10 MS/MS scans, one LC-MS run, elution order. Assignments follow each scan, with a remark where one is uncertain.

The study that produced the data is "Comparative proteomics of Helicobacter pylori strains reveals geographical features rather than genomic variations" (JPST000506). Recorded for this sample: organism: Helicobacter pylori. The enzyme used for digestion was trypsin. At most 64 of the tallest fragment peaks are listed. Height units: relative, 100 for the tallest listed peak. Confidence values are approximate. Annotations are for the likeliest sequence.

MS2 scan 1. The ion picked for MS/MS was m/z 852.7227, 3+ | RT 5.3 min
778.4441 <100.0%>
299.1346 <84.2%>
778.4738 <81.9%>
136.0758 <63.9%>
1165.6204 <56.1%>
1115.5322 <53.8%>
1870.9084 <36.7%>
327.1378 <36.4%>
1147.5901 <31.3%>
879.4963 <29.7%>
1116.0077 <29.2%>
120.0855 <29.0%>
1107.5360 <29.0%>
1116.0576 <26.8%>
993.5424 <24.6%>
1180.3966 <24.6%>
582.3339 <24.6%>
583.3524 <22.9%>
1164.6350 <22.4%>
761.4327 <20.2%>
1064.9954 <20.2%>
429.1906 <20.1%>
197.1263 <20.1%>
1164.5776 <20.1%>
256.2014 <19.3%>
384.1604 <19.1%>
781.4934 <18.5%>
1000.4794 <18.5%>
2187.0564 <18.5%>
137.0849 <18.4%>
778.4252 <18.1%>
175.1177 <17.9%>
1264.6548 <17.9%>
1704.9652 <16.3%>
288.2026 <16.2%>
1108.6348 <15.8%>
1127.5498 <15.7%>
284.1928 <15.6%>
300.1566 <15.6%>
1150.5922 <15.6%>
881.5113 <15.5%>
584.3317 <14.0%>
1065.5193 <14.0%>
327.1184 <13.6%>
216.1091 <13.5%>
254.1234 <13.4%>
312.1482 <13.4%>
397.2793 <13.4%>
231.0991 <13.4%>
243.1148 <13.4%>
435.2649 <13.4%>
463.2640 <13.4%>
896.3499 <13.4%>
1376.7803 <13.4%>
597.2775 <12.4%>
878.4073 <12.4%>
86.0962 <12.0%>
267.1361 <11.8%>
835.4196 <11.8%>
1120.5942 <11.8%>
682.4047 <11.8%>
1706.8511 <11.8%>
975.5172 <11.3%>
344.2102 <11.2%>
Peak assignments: 175.1177 y1 +R, 288.2026 y2 +I, 435.2649 y3 +F, 582.3339 y4 +F, 778.4738 y6 +PV, 879.4963 y7 +T, 993.5424 y8 +N, 1164.6350 y10 +GN, 1376.7803 y12 +LV, 1870.9084 y16, 1000.4794 y17^2 +E, 1064.9954 y18^2 +E, 1115.5322 y19^2 +T, 327.1378 b2 +YY, 1180.3966 b9, 761.4327 y6-NH3, 975.5172 y8-H2O, 1147.5901 y10-NH3, 299.1346 a2, 197.1263 int(PV), 86.0962 Imm-L/I, 136.0758 Imm-Y
Assignment: YYTEEGNWDLVGNNTPVFFIR + a sodium ion in place of a proton (+21.982 Da) (site open), probability 0.90
Precursor neutral mass: 2555.146 Da

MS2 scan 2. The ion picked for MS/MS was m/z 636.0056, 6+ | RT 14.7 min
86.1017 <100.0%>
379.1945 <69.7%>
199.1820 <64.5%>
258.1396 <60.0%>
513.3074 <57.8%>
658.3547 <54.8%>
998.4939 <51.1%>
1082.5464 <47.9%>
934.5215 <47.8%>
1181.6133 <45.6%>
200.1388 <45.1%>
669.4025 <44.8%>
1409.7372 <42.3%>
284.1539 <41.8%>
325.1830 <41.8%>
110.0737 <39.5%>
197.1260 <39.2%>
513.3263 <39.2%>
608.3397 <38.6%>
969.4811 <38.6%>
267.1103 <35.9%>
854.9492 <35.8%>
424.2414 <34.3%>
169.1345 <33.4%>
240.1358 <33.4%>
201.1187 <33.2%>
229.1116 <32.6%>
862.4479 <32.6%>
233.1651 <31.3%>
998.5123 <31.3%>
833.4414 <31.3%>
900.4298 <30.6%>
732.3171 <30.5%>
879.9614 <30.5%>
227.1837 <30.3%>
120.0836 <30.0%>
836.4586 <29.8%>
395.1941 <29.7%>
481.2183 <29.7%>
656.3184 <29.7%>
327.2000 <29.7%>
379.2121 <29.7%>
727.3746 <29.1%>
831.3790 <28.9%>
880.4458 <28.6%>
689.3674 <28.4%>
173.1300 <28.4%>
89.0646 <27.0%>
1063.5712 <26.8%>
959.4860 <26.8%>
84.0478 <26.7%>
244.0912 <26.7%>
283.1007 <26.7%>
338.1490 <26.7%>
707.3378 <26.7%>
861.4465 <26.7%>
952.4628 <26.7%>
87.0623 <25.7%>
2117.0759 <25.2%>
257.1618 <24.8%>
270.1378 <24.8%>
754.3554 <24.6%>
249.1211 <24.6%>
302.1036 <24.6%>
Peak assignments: 934.5215 y8, 1063.5712 y9 +E, 879.9614 y14^2, 2117.0759 y18, 257.1618 y2-H2O, 199.1820 a2, 110.0737 Imm-H, 120.0836 Imm-F
Assignment: LIVFLNENNVPVQLTSISAPEH(cam)KFEGLTQIFQK, probability 0.25; LIVFLNENNVPVQLTSISAPEHK(cam)FEGLTQIFQK, probability 0.10; LIVFLNENNVPVQLTSISAPE(cam)HKFEGLTQIFQK, probability 0.05
Too few site-determining ions to place the modification firmly.
Precursor neutral mass: 3809.990 Da

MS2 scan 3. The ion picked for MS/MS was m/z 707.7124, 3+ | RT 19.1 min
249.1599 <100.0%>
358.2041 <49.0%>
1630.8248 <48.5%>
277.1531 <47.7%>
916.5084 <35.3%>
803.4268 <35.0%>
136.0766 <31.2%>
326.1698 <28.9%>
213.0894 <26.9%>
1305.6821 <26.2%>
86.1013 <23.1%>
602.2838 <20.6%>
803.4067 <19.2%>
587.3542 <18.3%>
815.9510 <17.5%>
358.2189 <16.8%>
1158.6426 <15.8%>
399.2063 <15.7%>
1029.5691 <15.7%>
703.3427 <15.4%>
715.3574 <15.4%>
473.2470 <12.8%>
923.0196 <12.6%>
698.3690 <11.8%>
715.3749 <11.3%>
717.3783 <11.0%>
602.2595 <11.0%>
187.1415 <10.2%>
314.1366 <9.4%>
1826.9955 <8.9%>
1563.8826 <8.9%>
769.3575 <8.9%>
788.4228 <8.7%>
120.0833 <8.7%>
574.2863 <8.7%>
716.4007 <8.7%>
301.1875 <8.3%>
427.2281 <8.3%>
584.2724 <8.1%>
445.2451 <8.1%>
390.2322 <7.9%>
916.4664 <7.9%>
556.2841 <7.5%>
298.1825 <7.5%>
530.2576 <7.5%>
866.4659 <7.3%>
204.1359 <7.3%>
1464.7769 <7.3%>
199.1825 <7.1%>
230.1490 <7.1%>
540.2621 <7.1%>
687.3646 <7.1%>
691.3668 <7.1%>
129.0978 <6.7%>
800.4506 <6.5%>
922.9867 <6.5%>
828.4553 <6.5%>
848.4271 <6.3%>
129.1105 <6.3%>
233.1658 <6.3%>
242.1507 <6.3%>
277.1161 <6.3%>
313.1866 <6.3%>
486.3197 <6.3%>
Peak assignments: 204.1359 y2 +GK, 301.1875 y3 +P, 587.3542 y5 +TK(cam), 716.4007 y6 +E, 803.4268 y7 +S, 916.5084 y8 +L, 1158.6426 y10 +EI, 1305.6821 y11 +F, 815.9510 y14^2 +PDI, 866.4659 y15^2 +T, 923.0196 y16^2 +L, 277.1531 b2 +YI, 390.2322 b3 +L, 1826.9955 y16-H2O, 249.1599 a2, 213.0894 int(PD), 314.1366 int(TPD), 326.1698 int(PDI), 602.2838 int(PDIFE), 120.0833 Imm-F, 136.0766 Imm-Y
Assignment: YILTPDIFEILSETK(cam)PGK, probability 0.40; YILTPDIFEILSETKPGK(cam), probability 0.30
Too few site-determining ions to place the modification firmly.
Precursor neutral mass: 2120.115 Da

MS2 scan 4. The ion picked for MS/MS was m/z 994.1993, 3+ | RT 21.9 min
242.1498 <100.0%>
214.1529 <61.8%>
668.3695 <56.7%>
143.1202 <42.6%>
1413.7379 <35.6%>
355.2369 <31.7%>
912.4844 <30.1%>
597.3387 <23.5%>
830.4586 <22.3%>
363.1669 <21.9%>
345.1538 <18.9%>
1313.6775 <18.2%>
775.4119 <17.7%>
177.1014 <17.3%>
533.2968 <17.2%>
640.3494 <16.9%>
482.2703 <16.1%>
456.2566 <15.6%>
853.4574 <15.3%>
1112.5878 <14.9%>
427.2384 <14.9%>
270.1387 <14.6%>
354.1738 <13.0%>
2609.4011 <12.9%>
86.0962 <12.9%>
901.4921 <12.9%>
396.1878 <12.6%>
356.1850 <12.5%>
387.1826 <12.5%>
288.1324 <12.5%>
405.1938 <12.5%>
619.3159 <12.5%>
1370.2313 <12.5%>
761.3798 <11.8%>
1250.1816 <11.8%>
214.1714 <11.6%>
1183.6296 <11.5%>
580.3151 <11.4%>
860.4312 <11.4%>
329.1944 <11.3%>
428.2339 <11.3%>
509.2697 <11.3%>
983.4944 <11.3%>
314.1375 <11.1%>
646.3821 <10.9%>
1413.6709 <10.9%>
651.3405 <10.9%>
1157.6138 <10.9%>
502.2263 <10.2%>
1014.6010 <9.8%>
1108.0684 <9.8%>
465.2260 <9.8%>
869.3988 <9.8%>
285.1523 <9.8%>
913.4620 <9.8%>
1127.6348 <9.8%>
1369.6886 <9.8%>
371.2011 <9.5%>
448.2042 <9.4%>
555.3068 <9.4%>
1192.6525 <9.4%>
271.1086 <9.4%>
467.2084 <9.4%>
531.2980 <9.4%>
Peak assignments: 405.1938 y3 +EEK, 533.2968 y4 +K, 646.3821 y5 +I, 775.4119 y6 +E, 912.4844 y7 +H, 1112.5878 y9 +TV, 1183.6296 y10 +A, 1413.7379 y12 +TE, 1192.6525 y22^2, 1313.6775 y24^2 +QN, 1370.2313 y25^2 +L, 242.1498 b2 +(cam)-IA, 355.2369 b3 +L, 597.3387 b5 +QN, 668.3695 b6 +A, 387.1826 y3-H2O, 2609.4011 y24-NH3, 580.3151 b5-NH3, 651.3405 b6-NH3, 143.1202 a1, 214.1529 a2, 86.0962 Imm-L/I
Assignment: (cam)-IALQNAVSVSSLLLTTEATVHEIKEEK, probability 0.35
Precursor neutral mass: 2979.576 Da

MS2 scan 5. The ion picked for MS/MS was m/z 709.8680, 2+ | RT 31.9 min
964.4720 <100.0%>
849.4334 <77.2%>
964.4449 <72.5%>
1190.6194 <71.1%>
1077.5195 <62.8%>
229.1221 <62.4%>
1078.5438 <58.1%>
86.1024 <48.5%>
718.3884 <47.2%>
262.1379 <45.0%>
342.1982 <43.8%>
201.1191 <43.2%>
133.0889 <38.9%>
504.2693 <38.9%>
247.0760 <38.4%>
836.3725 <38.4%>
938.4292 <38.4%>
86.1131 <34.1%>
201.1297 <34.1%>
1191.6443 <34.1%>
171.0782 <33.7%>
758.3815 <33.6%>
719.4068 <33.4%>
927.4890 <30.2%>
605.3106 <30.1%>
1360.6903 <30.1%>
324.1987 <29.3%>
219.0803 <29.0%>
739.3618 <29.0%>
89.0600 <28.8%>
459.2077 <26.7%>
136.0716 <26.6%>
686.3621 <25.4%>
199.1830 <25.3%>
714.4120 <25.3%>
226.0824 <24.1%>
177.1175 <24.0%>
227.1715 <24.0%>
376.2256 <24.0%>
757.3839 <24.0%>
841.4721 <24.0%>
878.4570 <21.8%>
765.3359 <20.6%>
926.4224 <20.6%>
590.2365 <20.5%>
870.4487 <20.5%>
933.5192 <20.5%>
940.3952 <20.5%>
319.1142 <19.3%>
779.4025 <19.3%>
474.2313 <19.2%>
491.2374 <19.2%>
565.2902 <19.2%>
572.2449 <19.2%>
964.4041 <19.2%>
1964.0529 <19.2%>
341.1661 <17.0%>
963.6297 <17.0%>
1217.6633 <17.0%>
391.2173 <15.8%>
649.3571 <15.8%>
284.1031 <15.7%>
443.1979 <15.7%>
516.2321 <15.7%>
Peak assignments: 262.1379 y2 +DK, 504.2693 y4 +Q(deam)L, 605.3106 y5 +T, 718.3884 y6 +L, 849.4334 y7 +M, 964.4720 y8 +D, 1190.6194 y10 +LL, 229.1221 b2 +EV, 342.1982 b3 +L, 474.2313 y8-NH3^2, 201.1191 a2, 459.2077 int(TQ(deam)LD)
Assignment: EVLLDMLTQ(deam)LDK, probability 0.50; EVILDMLTQ(deam)LDK, probability 0.50
The I/L forms fit the peaks equally well.
Precursor neutral mass: 1417.721 Da

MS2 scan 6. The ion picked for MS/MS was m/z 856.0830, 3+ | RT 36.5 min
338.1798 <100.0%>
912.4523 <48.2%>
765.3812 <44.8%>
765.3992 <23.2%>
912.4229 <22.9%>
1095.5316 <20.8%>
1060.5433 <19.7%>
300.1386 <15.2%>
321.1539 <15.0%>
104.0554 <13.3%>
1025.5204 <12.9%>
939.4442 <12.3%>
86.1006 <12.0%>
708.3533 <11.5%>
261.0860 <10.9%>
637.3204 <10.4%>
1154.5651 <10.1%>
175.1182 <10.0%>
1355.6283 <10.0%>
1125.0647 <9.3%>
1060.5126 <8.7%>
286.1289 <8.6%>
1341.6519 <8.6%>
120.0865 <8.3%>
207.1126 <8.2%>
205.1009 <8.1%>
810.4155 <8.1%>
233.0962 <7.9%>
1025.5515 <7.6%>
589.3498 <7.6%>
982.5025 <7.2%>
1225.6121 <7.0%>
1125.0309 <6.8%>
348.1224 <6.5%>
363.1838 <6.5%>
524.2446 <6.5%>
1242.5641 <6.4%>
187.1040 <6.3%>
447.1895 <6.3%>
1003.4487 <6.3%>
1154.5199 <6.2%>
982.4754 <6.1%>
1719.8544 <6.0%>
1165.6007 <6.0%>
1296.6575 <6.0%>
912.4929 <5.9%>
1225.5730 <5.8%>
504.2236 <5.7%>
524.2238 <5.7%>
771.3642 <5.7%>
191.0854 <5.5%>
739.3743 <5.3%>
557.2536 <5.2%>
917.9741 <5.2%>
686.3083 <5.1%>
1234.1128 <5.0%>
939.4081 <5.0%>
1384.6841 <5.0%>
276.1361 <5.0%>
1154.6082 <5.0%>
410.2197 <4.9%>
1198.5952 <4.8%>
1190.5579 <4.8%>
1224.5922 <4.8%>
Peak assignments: 175.1182 y1 +R, 338.1798 y2 +Y, 524.2446 y4 +AD, 637.3204 y5 +L, 765.3812 y7 +GA, 912.4523 y8 +F, 1025.5515 y9 +I, 1154.5651 y10 +E, 1225.6121 y11 +A, 1296.6575 y12 +A, 917.9741 y17^2, 982.5025 y18^2 +E, 1060.5433 y20^2 +GV, 1125.0647 y21^2 +E, 1234.1128 y23^2 +SM, 187.1040 b2 +VS, 447.1895 b4 +ME, 1003.4487 b9, 1341.6519 b13, 771.3642 b15^2 +AE, 321.1539 y2-NH3, 1225.5730 y23-NH3^2, 300.1386 b3-H2O, 348.1224 int(SME), 104.0554 Imm-M
Assignment: VSMEGVEDRPGIAAEIFGALADYR, probability 0.75
Precursor neutral mass: 2565.227 Da

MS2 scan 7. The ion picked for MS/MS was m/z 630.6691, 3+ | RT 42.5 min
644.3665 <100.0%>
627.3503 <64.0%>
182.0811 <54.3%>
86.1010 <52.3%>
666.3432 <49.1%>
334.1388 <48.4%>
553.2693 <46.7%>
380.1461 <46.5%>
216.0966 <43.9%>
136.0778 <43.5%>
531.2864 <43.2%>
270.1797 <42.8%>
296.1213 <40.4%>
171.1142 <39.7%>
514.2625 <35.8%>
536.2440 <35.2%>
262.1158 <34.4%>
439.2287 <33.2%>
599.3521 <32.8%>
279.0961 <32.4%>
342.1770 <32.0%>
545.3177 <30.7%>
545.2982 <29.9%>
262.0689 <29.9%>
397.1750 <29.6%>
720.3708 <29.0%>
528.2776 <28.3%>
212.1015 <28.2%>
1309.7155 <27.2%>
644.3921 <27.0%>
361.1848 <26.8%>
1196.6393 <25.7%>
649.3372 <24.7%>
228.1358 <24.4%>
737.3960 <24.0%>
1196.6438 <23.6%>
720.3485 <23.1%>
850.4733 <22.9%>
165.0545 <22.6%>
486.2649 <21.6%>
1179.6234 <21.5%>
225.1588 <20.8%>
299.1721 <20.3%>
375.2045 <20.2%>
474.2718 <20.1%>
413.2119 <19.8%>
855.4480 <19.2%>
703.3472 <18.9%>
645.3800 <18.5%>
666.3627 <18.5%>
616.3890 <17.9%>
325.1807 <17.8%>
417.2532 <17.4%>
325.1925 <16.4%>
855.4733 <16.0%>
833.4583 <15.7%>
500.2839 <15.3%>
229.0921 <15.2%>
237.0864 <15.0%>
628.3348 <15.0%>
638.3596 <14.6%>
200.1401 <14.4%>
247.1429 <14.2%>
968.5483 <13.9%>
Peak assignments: 182.0811 y1 +Y, 296.1213 y2 +N, 397.1750 y3 +T, 171.1142 b2 +VA, 270.1797 b3 +V, 417.2532 b4 +F, 531.2864 b5 +N, 644.3665 b6 +L, 855.4733 b8 +PN, 968.5483 b9 +L, 1196.6438 b11 +NN, 1309.7155 b12 +L, 279.0961 y2-NH3, 380.1461 y3-NH3, 514.2625 b5-NH3, 627.3503 b6-NH3, 1179.6234 b11-NH3, 299.1721 int(NLA), 342.1770 int(NLN), 361.1848 int(VFN), 375.2045 int(FNL), 413.2119 int(NNLA), 439.2287 int(NLPN), 474.2718 int(VFNL), 553.2693 int(PNLNN), 136.0778 Imm-Y
Assignment: VAVFNLPNLNNLAITNY, probability 0.99
Mods: none | Molecular formula: C87H136N22O25 | Theoretical neutral mass: 1889.0047 Da | Intensity explained: 49% | Bond coverage: 12 of 16 | Precursor neutral mass: 1888.985 Da

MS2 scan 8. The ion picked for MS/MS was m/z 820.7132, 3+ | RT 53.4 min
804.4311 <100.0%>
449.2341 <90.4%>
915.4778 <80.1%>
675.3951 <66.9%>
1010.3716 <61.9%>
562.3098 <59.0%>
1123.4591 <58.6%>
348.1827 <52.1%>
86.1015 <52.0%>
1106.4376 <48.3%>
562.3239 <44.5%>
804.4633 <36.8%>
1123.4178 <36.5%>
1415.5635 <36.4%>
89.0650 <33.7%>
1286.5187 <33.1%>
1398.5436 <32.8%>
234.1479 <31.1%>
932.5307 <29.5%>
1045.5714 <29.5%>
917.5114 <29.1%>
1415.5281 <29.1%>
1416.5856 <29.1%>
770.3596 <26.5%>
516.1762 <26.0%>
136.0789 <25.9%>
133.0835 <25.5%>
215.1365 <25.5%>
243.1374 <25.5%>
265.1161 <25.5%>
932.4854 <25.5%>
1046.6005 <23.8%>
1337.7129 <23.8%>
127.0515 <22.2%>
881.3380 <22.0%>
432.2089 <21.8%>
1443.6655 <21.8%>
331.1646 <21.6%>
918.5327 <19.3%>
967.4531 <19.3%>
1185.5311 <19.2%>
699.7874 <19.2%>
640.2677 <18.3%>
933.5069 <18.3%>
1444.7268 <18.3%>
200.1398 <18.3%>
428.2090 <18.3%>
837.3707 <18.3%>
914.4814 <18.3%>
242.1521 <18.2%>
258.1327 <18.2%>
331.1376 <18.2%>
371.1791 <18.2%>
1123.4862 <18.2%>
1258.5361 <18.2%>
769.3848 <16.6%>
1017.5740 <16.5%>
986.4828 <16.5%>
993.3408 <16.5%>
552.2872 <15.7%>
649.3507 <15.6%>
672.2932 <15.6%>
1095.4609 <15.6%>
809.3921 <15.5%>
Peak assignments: 234.1479 y2 +SK, 348.1827 y3 +N, 449.2341 y4 +T, 562.3239 y5 +L, 675.3951 y6 +I, 804.4311 y7 +E, 932.4854 y8 +Q, 1045.5714 y9 +L, 1337.7129 y11 +YE, 881.3380 b7, 1010.3716 b8 +E, 1123.4591 b9 +I, 1286.5187 b10 +Y, 1415.5635 b11 +E, 331.1646 y3-NH3, 432.2089 y4-NH3, 914.4814 y8-H2O, 915.4778 y8-NH3, 993.3408 b8-NH3, 1106.4376 b9-NH3, 1398.5436 b11-NH3, 699.7874 b11-NH3^2, 1095.4609 a9, 215.1365 int(LT)
Assignment: NDDNIDH(cam)EIYELQEILTNSK, probability 0.40; (cam)-NDDNIDHEIYELQEILTNSK, probability 0.10; NDDNID(cam)HEIYELQEILTNSK, probability 0.05; ND(cam)DNIDHEIYELQEILTNSK, probability 0.05
Too few site-determining ions to place the modification firmly.
Precursor neutral mass: 2459.118 Da

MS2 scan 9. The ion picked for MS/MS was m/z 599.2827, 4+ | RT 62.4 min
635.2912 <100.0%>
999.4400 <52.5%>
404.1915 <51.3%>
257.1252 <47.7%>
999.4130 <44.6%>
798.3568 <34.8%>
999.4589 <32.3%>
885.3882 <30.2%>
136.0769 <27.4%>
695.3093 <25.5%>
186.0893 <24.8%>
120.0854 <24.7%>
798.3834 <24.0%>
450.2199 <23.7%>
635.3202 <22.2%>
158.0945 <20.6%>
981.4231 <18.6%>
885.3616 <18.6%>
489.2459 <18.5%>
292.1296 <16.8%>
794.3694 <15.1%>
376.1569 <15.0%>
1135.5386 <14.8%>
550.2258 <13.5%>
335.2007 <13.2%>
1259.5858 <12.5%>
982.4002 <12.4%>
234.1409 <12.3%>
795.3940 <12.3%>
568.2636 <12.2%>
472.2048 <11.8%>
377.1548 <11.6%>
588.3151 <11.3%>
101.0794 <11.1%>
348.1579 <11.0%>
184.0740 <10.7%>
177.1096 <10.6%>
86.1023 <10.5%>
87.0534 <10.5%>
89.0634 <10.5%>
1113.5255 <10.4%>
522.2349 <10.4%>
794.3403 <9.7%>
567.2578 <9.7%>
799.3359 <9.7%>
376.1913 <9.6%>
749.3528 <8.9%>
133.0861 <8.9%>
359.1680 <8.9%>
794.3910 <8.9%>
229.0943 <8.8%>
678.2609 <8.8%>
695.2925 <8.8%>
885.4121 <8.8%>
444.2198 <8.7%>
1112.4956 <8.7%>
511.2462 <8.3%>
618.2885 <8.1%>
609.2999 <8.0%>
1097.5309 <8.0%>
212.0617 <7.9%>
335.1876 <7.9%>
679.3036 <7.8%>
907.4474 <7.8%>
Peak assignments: 234.1409 y2 +SK, 335.1876 y3 +T, 450.2199 y4 +D, 635.2912 y6 +GQ, 798.3568 y7 +Y, 885.3882 y8 +S, 999.4400 y9 +N, 1259.5858 y11 +FI, 186.0893 b2 +(cam)-GA, 257.1252 b3 +A, 404.1915 b4 +F, 567.2578 b5 +Y, 695.3093 b6 +Q, 794.3910 b7 +V, 1135.5386 b10 +INN, 981.4231 y9-H2O, 982.4002 y9-NH3, 158.0945 a2, 229.0943 int(NN), 292.1296 int(YQ), 489.2459 int(INNF), 136.0769 Imm-Y
Assignment: (cam)-GAAFYQVINNFINSYGQDTSK, probability 0.75
Precursor neutral mass: 2393.102 Da

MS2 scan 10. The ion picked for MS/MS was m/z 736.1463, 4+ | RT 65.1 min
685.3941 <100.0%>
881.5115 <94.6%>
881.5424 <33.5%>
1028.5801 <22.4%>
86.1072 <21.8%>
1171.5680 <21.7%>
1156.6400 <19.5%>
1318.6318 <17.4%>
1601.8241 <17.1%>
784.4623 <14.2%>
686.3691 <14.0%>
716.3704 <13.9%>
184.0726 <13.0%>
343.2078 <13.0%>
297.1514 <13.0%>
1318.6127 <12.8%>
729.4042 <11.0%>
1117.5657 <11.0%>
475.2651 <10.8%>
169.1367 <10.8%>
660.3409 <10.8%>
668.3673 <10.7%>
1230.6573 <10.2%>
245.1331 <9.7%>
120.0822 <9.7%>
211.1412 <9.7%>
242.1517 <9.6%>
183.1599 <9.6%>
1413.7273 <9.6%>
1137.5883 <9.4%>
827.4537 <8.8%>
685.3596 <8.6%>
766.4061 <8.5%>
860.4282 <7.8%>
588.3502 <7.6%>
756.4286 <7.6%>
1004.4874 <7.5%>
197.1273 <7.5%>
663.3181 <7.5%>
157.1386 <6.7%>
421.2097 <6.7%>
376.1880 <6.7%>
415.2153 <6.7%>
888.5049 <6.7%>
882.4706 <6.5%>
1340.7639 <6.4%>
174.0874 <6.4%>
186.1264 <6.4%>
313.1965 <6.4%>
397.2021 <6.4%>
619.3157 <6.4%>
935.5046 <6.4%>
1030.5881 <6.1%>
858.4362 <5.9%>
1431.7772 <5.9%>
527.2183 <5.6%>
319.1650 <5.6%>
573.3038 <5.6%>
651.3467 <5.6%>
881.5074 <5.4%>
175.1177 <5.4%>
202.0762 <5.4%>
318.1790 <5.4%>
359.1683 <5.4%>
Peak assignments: 175.1177 y1 +R, 376.1880 y3 +NS, 475.2651 y4 +V, 588.3502 y5 +I, 685.3941 y6 +P, 343.2078 y6^2, 784.4623 y7 +V, 881.5115 y8 +P, 1028.5801 y9 +F, 1156.6400 y10 +Q, 1340.7639 y12 +AI, 1171.5680 b12, 1318.6318 b13 +F, 716.3704 b14^2 +L, 1601.8241 b16 +VA, 359.1683 y3-NH3, 668.3673 y6-NH3, 184.0726 b2-H2O, 297.1514 b3-H2O, 1413.7273 b14-H2O, 174.0874 a2, 197.1273 int(PV), 211.1412 int(PI), 318.1790 int(GFL), 397.2021 int(PIEG), 120.0822 Imm-F
Assignment: (cam)-GSIGSMGKPIEGFLVAAIQFPVPIVNSR, probability 0.35
Precursor neutral mass: 2940.556 Da